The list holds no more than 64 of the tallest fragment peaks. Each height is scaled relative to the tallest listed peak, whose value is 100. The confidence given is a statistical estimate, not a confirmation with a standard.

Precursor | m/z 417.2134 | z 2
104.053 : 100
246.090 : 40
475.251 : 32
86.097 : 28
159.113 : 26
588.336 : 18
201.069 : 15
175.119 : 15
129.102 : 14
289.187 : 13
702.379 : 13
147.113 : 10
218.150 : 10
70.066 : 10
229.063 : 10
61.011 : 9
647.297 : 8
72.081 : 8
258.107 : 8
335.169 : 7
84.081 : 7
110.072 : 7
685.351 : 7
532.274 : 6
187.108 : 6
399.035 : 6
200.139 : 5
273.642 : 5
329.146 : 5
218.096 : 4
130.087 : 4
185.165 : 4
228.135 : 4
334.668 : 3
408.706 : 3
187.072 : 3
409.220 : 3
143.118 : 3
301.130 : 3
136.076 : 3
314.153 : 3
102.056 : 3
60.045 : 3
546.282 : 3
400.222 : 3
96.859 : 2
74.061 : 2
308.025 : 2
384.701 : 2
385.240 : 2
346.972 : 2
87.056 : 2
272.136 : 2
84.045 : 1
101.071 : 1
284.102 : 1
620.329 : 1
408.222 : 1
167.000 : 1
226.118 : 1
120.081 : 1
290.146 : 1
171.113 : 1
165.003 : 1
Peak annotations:
147.11,y1 +K
218.15,y2 +A
289.19,y3 +A
475.25,y5 +GE
588.34,y6 +I
702.38,y7 +N
246.09,b2 +MN
129.10,y1-H2O
130.09,y1-NH3
200.14,y2-H2O
400.22,y4-H2O
685.35,y7-NH3
229.06,b2-NH3
218.10,a2
143.12,IG-CO internal
171.11,IG internal
187.07,GE internal
228.14,NI internal
258.11,GEA internal
329.15,GEAA internal
84.05,imm. E-H2O
84.08,imm. K-NH3
86.10,imm. L/I
87.06,imm. N
102.06,imm. E
104.05,imm. M
Match: MNIGEAAK (prob. 0.99)
Elemental formula: C34H60N10O12S
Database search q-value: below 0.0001
Protein match: Uncharacterized HTH-type transcriptional regulator PA4778 (PA4778, Q9HV30)
Protein positions: 1-8
Order not shown by the fragments: G4-E5

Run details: Species of origin: Pseudomonas aeruginosa PAO1. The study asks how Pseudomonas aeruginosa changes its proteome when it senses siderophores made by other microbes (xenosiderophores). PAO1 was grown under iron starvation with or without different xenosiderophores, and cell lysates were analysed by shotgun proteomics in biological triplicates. The sample: strain: PAO1; material: cell lysate; medium: iron-starvation medium. The enzyme used for digestion was trypsin. Instrument for these spectra: Q Exactive.